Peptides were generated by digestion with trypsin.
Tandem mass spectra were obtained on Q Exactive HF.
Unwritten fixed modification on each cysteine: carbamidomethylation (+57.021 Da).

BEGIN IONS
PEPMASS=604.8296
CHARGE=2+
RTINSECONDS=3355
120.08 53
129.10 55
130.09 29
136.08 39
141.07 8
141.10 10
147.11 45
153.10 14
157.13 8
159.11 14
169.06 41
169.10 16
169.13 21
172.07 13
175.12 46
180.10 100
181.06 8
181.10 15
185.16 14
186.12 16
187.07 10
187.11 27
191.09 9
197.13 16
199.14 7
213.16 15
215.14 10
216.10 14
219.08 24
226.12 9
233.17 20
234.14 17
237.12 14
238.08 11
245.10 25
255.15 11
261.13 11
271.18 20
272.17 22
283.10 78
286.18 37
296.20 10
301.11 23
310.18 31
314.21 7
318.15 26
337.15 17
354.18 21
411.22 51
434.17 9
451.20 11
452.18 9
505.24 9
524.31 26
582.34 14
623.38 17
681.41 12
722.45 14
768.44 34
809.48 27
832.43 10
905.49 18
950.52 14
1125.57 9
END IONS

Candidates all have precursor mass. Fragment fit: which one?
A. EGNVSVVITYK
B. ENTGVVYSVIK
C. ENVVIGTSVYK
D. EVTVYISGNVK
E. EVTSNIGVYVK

Best fit: A
Counting the matched b and y ions gives 9 for A, 1 for B, 2 for C, 1 for D and 1 for E.

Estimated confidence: 99%
Matched peaks: 283.10 b(3)-H2O | 129.10 y(1)-H2O | 411.22 y(3) | 147.11 y(1) | 169.06 b(2)-H2O | 136.08 imm(Y) | 286.18 internal VSV | 310.18 y(2) | 130.09 y(1)-NH3 | 809.48 y(7) | 524.31 y(4) | 301.11 b(3) | 623.38 y(5) | 722.45 y(6) | 296.20 internal VIT-H2O | 187.07 b(2) | 314.21 internal VIT